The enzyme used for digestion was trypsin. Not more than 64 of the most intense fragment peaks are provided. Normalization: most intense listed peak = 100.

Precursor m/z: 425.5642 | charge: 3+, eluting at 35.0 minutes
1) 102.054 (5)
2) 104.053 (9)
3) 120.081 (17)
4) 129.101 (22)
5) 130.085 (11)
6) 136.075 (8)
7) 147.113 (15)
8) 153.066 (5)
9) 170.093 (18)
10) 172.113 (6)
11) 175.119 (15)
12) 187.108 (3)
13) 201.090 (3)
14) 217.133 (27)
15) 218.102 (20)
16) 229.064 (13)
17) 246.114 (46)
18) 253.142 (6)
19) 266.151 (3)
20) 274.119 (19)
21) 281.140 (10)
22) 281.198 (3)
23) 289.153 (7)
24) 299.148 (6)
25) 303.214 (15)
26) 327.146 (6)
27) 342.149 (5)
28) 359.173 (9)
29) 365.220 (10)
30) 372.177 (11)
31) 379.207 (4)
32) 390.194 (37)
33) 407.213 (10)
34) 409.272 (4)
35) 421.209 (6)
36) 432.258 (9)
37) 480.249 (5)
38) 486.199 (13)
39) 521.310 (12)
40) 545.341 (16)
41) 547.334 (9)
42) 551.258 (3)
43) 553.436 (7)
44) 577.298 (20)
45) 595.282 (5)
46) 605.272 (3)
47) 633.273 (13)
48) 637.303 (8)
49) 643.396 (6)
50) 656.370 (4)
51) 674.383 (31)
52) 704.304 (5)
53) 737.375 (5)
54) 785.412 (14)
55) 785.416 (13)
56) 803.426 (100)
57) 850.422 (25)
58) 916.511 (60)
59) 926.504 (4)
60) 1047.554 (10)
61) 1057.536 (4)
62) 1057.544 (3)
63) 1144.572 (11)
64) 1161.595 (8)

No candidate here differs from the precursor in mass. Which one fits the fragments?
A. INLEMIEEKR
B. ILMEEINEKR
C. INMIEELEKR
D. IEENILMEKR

It is C, INMIEELEKR. The counts of b and y ions that match are 6 for A, 4 for B, 10 for C and 5 for D.

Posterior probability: 0.99
Matched peaks: 175.119 -> y1, 303.214 -> y2, 432.258 -> y3, 545.341 -> y4, 674.383 -> y5, 803.426 -> y6, 916.511 -> y7, 1047.554 -> y8, 1161.595 -> y9, 359.173 -> b3, 656.370 -> y5-18, 785.416 -> y6-18, 1144.572 -> y9-17, 342.149 -> b3-17, 372.177 -> internal IEE, 102.054 -> immonium E, 104.053 -> immonium M